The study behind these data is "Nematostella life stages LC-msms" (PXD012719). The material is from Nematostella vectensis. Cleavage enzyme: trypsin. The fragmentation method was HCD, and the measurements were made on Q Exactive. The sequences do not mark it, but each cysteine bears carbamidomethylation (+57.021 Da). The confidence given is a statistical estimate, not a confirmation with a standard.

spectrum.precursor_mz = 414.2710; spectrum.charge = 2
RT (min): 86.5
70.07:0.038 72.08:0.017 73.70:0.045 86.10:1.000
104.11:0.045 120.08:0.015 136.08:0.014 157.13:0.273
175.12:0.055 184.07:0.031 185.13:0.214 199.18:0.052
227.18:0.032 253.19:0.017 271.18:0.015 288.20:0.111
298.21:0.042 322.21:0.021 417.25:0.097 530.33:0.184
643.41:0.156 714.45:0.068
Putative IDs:
- LAILELR: firm
Formula: C38H70N10O10 | Calculated mass: 826.5276 Da | Backbone bonds with an ion: 6 of 6 | Protein: Leucine-rich repeat-containing protein 23 (NEMVEDRAFT_v1g237728, A7REV6) | Position in protein: 167-173 | Organism: Nematostella vectensis
Ions assigned: y1 +R (175.12); y2 +L (288.20); y3 +E (417.25); y4 +L (530.33); y5 +I (643.41); y5^2+ (322.21); y6 +A (714.45); b2 +LA (185.13); b3 +I (298.21); y2-NH3 (271.18); a2 (157.13); internal IL-CO (199.18); internal IL (227.18); immonium L/I (86.10)